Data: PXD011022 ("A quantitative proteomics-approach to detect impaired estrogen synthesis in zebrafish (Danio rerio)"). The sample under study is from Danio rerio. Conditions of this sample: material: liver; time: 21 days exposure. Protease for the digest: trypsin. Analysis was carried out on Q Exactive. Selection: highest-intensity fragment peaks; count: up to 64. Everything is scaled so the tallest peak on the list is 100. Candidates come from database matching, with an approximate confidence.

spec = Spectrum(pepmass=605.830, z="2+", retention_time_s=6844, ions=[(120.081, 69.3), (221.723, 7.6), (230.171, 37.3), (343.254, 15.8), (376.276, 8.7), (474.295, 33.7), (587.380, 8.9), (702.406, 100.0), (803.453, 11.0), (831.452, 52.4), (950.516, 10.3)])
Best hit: [TMT6plex]-IMLDEFIT 98%
Modifications: a TMT 6/10/11-plex tag on the N-terminus
Share of listed intensity explained: 93%
Bond coverage: 5 of 7
Measured neutral mass: 1209.645 Da
Termini: one end was not made by the enzyme
Fragment matches:
* 343.254 = b1
* 474.295 = b2
* 587.380 = b3
* 702.406 = b4
* 831.452 = b5
* 803.453 = a5
* 120.081 = imm. F
* 230.171 = intact tag